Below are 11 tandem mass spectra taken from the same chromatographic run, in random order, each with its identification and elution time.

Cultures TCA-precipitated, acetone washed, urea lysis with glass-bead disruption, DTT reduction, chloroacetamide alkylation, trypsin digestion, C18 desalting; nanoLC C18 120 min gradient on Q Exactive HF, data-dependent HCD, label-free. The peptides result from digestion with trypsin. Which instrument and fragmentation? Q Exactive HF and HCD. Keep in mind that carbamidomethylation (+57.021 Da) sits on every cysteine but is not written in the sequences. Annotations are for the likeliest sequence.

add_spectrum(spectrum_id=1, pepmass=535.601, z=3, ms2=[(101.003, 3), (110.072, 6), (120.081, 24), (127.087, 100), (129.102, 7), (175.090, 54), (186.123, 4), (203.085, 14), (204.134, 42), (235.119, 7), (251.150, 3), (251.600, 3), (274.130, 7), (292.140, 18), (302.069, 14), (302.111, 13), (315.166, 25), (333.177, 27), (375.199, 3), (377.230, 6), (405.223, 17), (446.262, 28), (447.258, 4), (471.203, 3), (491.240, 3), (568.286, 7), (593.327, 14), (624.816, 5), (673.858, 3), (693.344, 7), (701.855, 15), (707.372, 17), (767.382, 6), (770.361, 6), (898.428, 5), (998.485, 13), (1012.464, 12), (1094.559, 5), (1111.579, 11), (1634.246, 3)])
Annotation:
110.072,H immonium
120.081,F immonium
129.102,y1-H2O
175.090,a2
186.123,y2-H2O
203.085,b2
204.134,y2
235.119,PH internal
251.150,HL internal
292.140,GPH internal
315.166,y3-H2O
333.177,y3
405.223,GPHL internal
446.262,y4
491.240,y8-NH3++
593.327,y5
624.816,y10++
693.344,y12-NH3++
701.855,y12++
707.372,y6
767.382,y13++
770.361,b7
898.428,b8
998.485,y8
1012.464,b9
1094.559,y9-NH3
1111.579,y9
Sequence: AMGPHLYQNFIEGK (confidence 0.99)
tR = 74.8 min

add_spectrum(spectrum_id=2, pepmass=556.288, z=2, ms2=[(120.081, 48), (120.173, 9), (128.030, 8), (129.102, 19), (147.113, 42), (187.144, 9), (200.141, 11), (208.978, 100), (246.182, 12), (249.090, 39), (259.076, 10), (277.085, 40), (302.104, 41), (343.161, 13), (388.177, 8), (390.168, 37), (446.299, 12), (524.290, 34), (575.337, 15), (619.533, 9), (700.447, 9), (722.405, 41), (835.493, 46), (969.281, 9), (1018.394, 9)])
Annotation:
120.081,F immonium
129.102,y1-H2O
147.113,y1
246.182,y2
249.090,a2
259.076,b2-H2O
277.085,b2
390.168,b3
446.299,y4
524.290,prec-CH4SO++
575.337,y5
722.405,y6
835.493,y7
Sequence: M(ox)ELFESLVK (confidence 0.99)
tR = 84.5 min

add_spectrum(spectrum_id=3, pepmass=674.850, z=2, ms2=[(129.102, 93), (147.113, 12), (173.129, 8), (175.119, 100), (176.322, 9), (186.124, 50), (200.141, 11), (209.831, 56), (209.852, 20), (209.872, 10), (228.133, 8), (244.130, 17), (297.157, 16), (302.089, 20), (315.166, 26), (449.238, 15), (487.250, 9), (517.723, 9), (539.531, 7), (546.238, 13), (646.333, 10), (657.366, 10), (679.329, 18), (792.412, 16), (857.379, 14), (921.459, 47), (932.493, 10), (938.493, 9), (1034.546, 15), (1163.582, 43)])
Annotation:
129.102,y1-H2O
147.113,y1
186.124,b2
244.130,y2-NH3
297.157,b3-H2O
315.166,b3
449.238,y4
646.333,y11++
679.329,y6
792.412,y7
921.459,y8
1034.546,y9
1163.582,y10
Sequence: GKEIELTESTNK (confidence 0.99)
tR = 34.6 min

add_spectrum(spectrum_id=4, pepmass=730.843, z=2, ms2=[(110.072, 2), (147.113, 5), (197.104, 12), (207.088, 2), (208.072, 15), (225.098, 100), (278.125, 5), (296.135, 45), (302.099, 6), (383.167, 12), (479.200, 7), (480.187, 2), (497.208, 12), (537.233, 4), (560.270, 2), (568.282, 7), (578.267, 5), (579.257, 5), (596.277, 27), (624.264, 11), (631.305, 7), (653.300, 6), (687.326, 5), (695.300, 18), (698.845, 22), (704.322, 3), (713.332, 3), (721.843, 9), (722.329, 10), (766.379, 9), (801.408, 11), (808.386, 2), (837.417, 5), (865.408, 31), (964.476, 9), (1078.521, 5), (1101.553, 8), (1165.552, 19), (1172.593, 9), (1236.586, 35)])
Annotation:
110.072,H immonium
147.113,y1
197.104,a2
207.088,b2-H2O
225.098,b2
278.125,b3-H2O
296.135,b3
383.167,b4
479.200,b5-H2O
480.187,b5-NH3
497.208,b5
537.233,y4
560.270,y5-CH4SO
568.282,a6
578.267,b6-H2O
579.257,b6-NH3
596.277,b6
624.264,y5
631.305,y6-CH4SO
653.300,b7
687.326,y13++
695.300,y6
698.845,prec-CH4SO++
721.843,prec-H2O++
722.329,prec-NH3++
766.379,b8
801.408,y8-CH4SO
808.386,y7
837.417,b9
865.408,y8
964.476,y9
1078.521,y10
1101.553,y11-CH4SO
1165.552,y11
1172.593,y12-CH4SO
1236.586,y12
Sequence: SHASNVGIASNM(ox)EK (confidence 0.99)
tR = 24.4 min

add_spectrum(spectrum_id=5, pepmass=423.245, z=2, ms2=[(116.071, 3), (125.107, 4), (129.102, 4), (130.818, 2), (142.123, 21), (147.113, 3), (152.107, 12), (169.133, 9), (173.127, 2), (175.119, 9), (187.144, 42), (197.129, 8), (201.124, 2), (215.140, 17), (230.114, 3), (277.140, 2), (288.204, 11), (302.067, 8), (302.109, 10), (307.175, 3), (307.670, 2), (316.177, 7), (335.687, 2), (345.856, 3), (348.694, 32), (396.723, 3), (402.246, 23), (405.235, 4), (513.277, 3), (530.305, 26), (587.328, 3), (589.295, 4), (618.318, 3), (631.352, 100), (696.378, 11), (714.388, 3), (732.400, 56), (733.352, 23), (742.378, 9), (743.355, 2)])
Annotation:
175.119,y1
187.144,a2
197.129,b2-H2O
215.140,b2
230.114,TQ internal
288.204,y2
307.175,y5-H2O++
307.670,y5-NH3++
316.177,y5++
402.246,y3
513.277,y4-NH3
530.305,y4
631.352,y5
714.388,y6-H2O
732.400,y6
Sequence: LTTQNIR (confidence 0.99)
tR = 31.1 min

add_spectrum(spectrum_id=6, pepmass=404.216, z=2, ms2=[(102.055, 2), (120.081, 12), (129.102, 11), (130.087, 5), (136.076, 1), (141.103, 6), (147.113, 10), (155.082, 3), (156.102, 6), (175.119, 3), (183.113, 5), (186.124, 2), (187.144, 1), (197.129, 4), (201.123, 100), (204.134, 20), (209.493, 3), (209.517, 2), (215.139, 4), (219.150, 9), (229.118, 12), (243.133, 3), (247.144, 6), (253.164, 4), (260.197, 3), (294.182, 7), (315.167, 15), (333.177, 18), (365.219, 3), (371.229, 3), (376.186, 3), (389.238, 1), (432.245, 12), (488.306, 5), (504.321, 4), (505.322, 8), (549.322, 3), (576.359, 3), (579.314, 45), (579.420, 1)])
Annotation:
102.055,E immonium
120.081,F immonium
129.102,y1-H2O
130.087,y1-NH3
147.113,y1
186.124,y2-H2O
201.123,a2
204.134,y2
219.150,FV-CO internal
229.118,b2
247.144,FV internal
315.167,y3-H2O
333.177,y3
376.186,b3
432.245,y4
579.314,y5
Sequence: DIFVEGK (confidence 0.99)
tR = 52.8 min

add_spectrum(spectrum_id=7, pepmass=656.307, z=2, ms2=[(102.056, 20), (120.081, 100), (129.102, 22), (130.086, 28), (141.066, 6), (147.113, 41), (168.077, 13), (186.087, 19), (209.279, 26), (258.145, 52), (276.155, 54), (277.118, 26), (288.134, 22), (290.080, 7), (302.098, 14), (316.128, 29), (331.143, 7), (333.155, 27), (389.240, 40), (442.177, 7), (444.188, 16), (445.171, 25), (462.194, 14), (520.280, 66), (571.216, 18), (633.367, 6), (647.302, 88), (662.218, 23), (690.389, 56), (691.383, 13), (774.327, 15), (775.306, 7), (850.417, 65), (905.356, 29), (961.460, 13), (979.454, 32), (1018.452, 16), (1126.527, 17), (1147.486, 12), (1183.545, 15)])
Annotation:
102.056,E immonium
120.081,F immonium
129.102,y1-H2O
130.086,y1-NH3
147.113,y1
168.077,b2-H2O
186.087,b2
258.145,y2-H2O
276.155,y2
277.118,FE internal
290.080,EC internal
316.128,b3-NH3
331.143,CGI internal
333.155,b3
389.240,y3
444.188,b4-H2O
445.171,b4-NH3
462.194,b4
520.280,y4
633.367,y5
647.302,prec-H2O++
662.218,b6-NH3
690.389,y6
774.327,b7-H2O
775.306,b7-NH3
850.417,y7
979.454,y8
1018.452,b9-H2O
1126.527,y9
1147.486,b10-H2O
1183.545,y10
Sequence: QGFECGIMIEK (confidence 0.99)
tR = 71.8 min

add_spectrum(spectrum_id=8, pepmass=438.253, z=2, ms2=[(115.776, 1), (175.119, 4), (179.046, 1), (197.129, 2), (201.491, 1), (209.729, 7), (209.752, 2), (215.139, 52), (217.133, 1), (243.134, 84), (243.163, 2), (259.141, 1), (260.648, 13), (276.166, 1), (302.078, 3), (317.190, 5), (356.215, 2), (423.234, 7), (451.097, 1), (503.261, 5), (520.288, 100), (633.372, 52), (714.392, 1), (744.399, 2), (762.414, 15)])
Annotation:
175.119,y1
215.139,a2
243.134,b2
259.141,y2-NH3
260.648,y4++
276.166,y2
317.190,y5++
356.215,b3
423.234,y3
503.261,y4-NH3
520.288,y4
633.372,y5
744.399,y6-H2O
762.414,y6
Sequence: LELPFTR (confidence 0.99)
tR = 82.6 min

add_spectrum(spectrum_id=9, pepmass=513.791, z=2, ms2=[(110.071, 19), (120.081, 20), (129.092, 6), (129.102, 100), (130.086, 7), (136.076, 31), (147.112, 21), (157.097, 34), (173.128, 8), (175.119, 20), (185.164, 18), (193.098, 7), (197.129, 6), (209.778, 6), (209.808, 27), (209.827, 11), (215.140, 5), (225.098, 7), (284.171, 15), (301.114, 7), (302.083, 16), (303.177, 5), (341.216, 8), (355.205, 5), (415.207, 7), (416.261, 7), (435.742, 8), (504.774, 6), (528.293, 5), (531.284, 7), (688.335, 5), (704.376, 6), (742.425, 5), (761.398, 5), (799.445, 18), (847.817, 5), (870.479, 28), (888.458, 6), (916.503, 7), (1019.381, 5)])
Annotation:
110.071,H immonium
129.102,a2
130.086,y1-NH3
147.112,y1
157.097,b2
197.129,TI-H2O internal
215.140,TI internal
284.171,y2
415.207,y3
435.742,y8++
504.774,prec-H2O++
528.293,y4
742.425,y6
799.445,y7
870.479,y8
Sequence: GVAGTILMHK (confidence 0.99)
tR = 51.2 min

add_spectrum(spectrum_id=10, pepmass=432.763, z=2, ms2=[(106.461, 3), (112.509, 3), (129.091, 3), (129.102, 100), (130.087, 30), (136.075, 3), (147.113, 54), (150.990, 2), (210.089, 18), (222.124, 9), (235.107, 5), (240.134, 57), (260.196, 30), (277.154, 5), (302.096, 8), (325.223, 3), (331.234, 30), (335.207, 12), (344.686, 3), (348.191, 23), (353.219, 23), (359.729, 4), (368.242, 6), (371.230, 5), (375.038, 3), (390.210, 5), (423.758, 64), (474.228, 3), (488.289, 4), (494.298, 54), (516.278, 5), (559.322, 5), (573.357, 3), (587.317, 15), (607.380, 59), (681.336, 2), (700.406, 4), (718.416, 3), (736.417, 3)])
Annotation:
129.102,y1-H2O
130.087,y1-NH3
136.075,Y immonium
147.113,y1
235.107,YA internal
240.134,b2-H2O
260.196,y2
277.154,IY internal
331.234,y3
348.191,IYA internal
353.219,b3-H2O
359.729,y6-NH3++
368.242,y6++
371.230,b3
423.758,prec-H2O++
494.298,y4
516.278,b4-H2O
587.317,b5-H2O
607.380,y5
700.406,b6-H2O
718.416,b6
Sequence: EKIYALK (confidence 0.90)
tR = 37.4 min

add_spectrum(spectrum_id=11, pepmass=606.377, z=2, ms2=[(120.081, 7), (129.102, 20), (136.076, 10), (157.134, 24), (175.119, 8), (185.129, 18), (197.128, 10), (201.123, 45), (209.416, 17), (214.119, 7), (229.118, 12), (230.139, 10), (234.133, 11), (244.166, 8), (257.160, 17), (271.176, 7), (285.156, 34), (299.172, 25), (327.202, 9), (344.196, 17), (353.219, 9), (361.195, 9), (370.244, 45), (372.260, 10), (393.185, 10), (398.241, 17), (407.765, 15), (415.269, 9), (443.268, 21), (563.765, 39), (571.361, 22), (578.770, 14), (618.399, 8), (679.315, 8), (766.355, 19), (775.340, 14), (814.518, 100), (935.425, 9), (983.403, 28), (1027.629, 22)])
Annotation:
120.081,F immonium
129.102,y1-H2O
157.134,a2
185.129,b2
214.119,GGV internal
244.166,y2
271.176,a4
285.156,AGGV internal
299.172,b4
344.196,PVF internal
353.219,GVPV internal
370.244,a5
372.260,y3
398.241,b5
407.765,y7++
443.268,VPVF internal
571.361,PVFVK internal
618.399,y5
814.518,y7
1027.629,y10
Sequence: LAGGVPVFVKPK (confidence 0.99)
tR = 63.2 min